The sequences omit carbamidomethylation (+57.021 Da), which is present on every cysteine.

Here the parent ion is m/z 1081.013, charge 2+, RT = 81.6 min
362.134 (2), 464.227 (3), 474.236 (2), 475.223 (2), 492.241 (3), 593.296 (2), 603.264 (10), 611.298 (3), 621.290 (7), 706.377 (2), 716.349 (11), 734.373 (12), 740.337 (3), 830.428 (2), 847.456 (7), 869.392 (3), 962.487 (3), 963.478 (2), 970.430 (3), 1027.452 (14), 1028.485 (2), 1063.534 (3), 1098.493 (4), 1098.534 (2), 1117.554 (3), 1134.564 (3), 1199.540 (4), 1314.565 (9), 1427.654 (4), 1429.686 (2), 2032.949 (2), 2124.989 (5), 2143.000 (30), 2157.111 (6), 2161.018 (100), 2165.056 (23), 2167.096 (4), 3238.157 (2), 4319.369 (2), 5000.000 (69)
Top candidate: QYSLEILDTAGTEEFSAMR
Chance of being right: 0.99
Elemental formula: C93H145N23O34S | Calculated mass: 2160.0045 Da | Order not fixed by the main ion series: Y2-L4, S16-R19
Peaks accounted for: [(464.227, "y4"), (611.298, "y5"), (740.337, "y6"), (869.392, "y7"), (970.430, "y8"), (1027.452, "y9"), (1098.493, "y10"), (1199.540, "y11"), (1314.565, "y12"), (1427.654, "y13"), (2032.949, "y18"), (492.241, "b4"), (621.290, "b5"), (734.373, "b6"), (847.456, "b7"), (962.487, "b8"), (1063.534, "b9"), (1134.564, "b10"), (593.296, "y5-18"), (362.134, "b3-17"), (474.236, "b4-18"), (475.223, "b4-17"), (830.428, "b7-17"), (1117.554, "b10-17"), (706.377, "a6"), (2161.018, "p")]

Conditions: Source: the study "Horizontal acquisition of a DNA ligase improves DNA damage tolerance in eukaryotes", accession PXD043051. Biological source: Adineta vaga. Sample details: material: whole animal soluble protein extract. The proteins were cleaved with trypsin. Acquisition was done on timsTOF Pro.